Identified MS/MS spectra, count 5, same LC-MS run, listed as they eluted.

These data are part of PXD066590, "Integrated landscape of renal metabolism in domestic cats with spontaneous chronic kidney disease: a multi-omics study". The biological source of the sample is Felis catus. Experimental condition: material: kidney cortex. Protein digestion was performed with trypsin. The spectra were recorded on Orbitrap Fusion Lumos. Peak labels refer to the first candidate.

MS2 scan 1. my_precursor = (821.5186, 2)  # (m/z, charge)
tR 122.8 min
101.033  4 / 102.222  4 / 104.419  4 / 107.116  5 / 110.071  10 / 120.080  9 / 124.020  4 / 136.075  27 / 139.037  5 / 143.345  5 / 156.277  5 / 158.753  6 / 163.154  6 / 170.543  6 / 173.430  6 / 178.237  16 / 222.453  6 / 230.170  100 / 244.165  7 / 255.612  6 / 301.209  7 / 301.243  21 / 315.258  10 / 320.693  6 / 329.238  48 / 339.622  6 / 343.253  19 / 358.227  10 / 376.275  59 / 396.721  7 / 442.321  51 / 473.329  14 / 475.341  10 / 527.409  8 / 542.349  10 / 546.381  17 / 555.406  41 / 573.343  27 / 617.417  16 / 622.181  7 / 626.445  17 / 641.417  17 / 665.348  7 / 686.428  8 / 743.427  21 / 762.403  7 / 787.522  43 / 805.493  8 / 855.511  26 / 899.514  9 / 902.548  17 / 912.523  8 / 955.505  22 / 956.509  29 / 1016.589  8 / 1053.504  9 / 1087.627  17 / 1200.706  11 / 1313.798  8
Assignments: 230.170 -> tag ion | 301.243 -> a(1) | 329.238 -> b(1) | 376.275 -> y(1) | 442.321 -> b(2) | 475.341 -> y(2) | 527.409 -> a(3) | 546.381 -> y(3) | 555.406 -> b(3) | 617.417 -> y(4) | 626.445 -> b(4) | 787.522 -> y(6) | 855.511 -> b(6) | 902.548 -> y(7) | 1016.589 -> y(8) | 1087.627 -> y(9) | 1200.706 -> y(10) | 1313.798 -> y(11)
Hits: {"[TMT6plex]-VLIANN[Deamidated]GIAAVK[TMT6plex]": 0.99}

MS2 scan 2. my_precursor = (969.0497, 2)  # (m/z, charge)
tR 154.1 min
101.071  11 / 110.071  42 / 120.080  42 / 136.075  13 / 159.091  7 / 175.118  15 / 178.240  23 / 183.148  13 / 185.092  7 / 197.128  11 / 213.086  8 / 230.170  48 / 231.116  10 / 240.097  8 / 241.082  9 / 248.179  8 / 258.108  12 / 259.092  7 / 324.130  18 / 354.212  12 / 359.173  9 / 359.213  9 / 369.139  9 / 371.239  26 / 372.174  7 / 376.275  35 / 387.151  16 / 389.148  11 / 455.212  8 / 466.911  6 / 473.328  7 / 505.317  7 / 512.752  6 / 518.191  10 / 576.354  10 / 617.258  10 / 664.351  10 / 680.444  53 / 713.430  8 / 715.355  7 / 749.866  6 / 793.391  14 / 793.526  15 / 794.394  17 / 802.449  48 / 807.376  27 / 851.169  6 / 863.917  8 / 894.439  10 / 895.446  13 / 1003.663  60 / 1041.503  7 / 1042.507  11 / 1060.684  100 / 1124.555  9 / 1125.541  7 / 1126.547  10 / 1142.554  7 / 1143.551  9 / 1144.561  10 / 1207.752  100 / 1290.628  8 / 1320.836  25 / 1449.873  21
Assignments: 101.071 -> Q immonium | 120.080 -> F immonium | 175.118 -> y(1) | 197.128 -> int. VP | 231.116 -> b(2) | 240.097 -> int. QE-18 | 241.082 -> int. EE-18 | 258.108 -> int. QE | 259.092 -> int. EE | 354.212 -> y(3)-17 | 359.173 -> b(3) | 369.139 -> int. QEE-18 | 371.239 -> y(3) | 372.174 -> int. EEI | 387.151 -> int. QEE | 389.148 -> int. MQE | 518.191 -> int. MQEE | 617.258 -> b(5) | 680.444 -> y(6) | 793.526 -> y(7) | 1003.663 -> y(9) | 1060.684 -> y(10) | 1126.547 -> b(10)-18 | 1144.561 -> b(10) | 1207.752 -> y(11) | 1320.836 -> y(12) | 1449.873 -> y(13)
Hits: {"VMQEEIFGPILPIVPVR": 0.99}

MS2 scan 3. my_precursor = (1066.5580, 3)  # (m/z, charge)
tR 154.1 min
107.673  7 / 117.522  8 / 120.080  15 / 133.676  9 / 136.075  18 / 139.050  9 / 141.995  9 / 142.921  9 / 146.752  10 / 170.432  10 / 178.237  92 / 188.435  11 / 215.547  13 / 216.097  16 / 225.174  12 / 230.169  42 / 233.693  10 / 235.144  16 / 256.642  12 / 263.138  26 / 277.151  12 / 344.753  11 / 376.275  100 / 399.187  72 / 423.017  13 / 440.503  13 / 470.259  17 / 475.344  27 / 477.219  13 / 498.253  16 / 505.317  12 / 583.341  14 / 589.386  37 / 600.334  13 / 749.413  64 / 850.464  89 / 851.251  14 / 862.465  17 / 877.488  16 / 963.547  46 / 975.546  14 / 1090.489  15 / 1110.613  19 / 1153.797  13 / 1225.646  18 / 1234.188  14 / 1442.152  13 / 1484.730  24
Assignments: 120.080 -> F immonium | 136.075 -> Y immonium | 216.097 -> int. SQ | 230.169 -> tag ion | 235.144 -> a(2) | 263.138 -> b(2) | 376.275 -> y(1) | 399.187 -> int. PSVD | 475.344 -> y(2) | 498.253 -> int. PSVDV | 589.386 -> y(3) | 749.413 -> y(4) | 850.464 -> y(5) | 862.465 -> b(8) | 963.547 -> y(6) | 975.546 -> b(9) | 1110.613 -> y(7) | 1225.646 -> y(8) | 1484.730 -> y(11)
Hits: {"YVATSQVLLPSVDVLQGSDDFLTC[Carbamidomethyl]NVK[TMT6plex]": 0.90}

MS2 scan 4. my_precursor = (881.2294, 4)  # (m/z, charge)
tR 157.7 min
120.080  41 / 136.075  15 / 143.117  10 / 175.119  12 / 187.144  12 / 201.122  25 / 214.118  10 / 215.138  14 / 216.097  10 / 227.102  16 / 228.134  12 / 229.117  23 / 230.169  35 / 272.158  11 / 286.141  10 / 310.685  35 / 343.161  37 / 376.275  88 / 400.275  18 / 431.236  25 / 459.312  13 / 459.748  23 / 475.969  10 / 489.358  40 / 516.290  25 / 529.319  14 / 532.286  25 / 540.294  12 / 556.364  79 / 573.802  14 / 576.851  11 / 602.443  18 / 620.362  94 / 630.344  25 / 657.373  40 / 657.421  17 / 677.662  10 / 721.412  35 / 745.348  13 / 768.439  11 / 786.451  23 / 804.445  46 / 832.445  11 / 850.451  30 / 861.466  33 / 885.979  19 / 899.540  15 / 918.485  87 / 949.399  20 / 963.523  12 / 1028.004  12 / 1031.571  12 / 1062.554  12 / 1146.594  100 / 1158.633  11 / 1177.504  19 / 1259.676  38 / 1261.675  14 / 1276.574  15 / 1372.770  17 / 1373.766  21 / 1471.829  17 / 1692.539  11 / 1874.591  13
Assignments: 120.080 -> F immonium | 187.144 -> int. LT-28 | 201.122 -> int. IS | 214.118 -> int. VN | 215.138 -> int. LT | 216.097 -> int. TN | 228.134 -> int. GGI | 229.117 -> int. VE | 230.169 -> tag ion | 272.158 -> int. SAI | 286.141 -> int. GID | 310.685 -> y(3)(2+) | 343.161 -> int. GGID | 376.275 -> y(1) | 400.275 -> b(2) | 459.312 -> y(2)-64 | 529.319 -> b(3) | 556.364 -> y(3)-64 | 620.362 -> y(3) | 657.373 -> b(4) | 721.412 -> y(4) | 786.451 -> y(5)-64 | 804.445 -> b(5) | 850.451 -> y(5) | 861.466 -> b(6) | 899.540 -> y(6)-64 | 918.485 -> b(7) | 1031.571 -> b(8) | 1146.594 -> b(9) | 1259.676 -> b(10) | 1261.675 -> y(9)-18 | 1372.770 -> b(11) | 1373.766 -> b(11)+i | 1471.829 -> b(12)
Hits: {"[TMT6plex]-AVEQFGGIDILVNNASAISLTNTLETPM[Oxidation]K[TMT6plex] via the M+1 peak": 0.85, "[TMT6plex]-AVEQFGGIDILVNNASAISLTN[Deamidated]TLETPM[Oxidation]K[TMT6plex]": 0.10}

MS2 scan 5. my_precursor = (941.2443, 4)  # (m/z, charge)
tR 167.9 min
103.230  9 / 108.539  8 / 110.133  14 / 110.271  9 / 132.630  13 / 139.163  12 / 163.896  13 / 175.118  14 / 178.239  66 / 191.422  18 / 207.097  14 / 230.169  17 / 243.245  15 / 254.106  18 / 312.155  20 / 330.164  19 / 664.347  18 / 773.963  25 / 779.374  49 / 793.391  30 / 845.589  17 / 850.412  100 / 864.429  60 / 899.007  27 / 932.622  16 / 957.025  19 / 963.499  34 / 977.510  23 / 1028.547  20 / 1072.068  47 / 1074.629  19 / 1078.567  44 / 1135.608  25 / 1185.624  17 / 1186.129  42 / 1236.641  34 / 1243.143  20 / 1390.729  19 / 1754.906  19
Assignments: 175.118 -> y(1) | 230.169 -> tag ion | 312.155 -> int. LDT-18 | 330.164 -> int. LDT | 664.347 -> b(4) | 773.963 -> y(11)(2+) | 793.391 -> b(5) | 864.429 -> b(6) | 899.007 -> y(13)(2+) | 977.510 -> b(7) | 1074.629 -> y(9)
Hits: {"[TMT6plex]-TAFDEAIAELDTLSEESYK[TMT6plex]DSTLIMQLLR via the M+1 peak": 0.90}